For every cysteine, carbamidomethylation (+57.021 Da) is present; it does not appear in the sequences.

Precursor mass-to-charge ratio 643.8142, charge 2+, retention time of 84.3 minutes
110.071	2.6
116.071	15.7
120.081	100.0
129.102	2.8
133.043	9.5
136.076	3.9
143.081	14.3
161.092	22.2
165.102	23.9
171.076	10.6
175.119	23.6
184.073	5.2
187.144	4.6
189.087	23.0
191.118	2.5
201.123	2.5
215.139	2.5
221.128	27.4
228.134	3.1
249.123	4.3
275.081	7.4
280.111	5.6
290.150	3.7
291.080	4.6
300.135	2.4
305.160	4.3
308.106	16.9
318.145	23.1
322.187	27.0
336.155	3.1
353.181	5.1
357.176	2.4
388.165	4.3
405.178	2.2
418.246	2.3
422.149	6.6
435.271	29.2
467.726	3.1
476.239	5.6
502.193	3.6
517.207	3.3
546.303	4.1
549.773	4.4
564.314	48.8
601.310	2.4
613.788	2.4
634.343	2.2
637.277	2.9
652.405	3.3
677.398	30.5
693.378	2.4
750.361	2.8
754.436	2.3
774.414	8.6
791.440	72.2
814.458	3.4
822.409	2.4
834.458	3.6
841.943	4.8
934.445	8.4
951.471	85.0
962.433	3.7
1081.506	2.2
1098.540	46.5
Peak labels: 175.119: y1 +R | 322.187: y2 +F | 435.271: y3 +I | 564.314: y4 +E | 677.398: y5 +L | 791.440: y6 +N | 951.471: y7 +C | 476.239: y7++ | 1098.540: y8 +F | 549.773: y8++ | 189.087: b2 +ST | 336.155: b3 +F | 305.160: y2-NH3 | 418.246: y3-NH3 | 546.303: y4-H2O | 774.414: y6-NH3 | 934.445: y7-NH3 | 467.726: y7-NH3++ | 1081.506: y8-NH3 | 171.076: b2-H2O | 318.145: b3-H2O | 161.092: a2 | 221.128: internal TF-CO | 228.134: internal NL | 249.123: internal TF | 275.081: internal CN | 280.111: internal FC-CO | 308.106: internal FC | 357.176: internal NLE | 388.165: internal CNL | 422.149: internal FCN | 517.207: internal CNLE | 120.081: Imm-F | 133.043: Imm-C(cam)
Peptide candidates:
1. STFCNLEIFR [very strong]
Elemental formula: C57H87N15O17S
Error: +1.0 ppm
Backbone bonds with an ion: 8 of 9
From protein: Eukaryotic translation initiation factor 3 subunit B (PRT1, A0A0F7SQ31)
Residues: 435-444
Species: Phaffia rhodozyma
Residues whose order the peaks leave open: S1-T2

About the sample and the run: Organism: Phaffia rhodozyma. Recorded for this sample: strain: CBS 6938; material: cells; time: 12 h culture; extract: K-ε-GG ubiquitin remnant peptide enrichment. Enzymatic digestion was performed using trypsin. Fragmentation: HCD; instrument: Q Exactive HF-X.